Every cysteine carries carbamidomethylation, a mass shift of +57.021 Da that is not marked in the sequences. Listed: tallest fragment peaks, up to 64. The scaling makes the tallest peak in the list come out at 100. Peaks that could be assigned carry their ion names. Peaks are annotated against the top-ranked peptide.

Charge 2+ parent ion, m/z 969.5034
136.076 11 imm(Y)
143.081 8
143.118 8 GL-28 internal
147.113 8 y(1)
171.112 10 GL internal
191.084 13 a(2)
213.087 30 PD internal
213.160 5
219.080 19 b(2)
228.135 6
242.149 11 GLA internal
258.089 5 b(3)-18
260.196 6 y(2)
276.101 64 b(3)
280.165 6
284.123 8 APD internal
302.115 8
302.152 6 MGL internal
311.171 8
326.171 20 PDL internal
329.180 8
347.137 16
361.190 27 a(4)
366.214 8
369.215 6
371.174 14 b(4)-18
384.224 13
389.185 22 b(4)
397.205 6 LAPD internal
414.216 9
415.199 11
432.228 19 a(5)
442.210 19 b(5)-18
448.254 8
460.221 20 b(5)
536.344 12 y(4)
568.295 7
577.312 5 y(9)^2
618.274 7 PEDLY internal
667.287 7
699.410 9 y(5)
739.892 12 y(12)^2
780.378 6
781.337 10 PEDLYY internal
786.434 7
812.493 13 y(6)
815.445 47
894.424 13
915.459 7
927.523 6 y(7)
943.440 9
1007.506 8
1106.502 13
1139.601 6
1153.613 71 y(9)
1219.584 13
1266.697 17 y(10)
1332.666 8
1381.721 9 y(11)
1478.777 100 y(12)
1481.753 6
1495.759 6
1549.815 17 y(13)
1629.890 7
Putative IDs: {"SMGLAPDLPEDLYYLIK": "99%"}
Modifications: none
Intensity explained: 69%
Backbone bonds with an ion: 13 of 16
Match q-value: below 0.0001
Protein: Small ribosomal subunit protein uS15 (A0A7M7PYN0)
Location: 77-93
Species: Nasonia vitripennis

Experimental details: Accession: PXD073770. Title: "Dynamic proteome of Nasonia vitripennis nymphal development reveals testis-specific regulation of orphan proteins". The sample originates from Nasonia vitripennis. The digesting enzyme was trypsin. Instrument of acquisition: Q Exactive HF.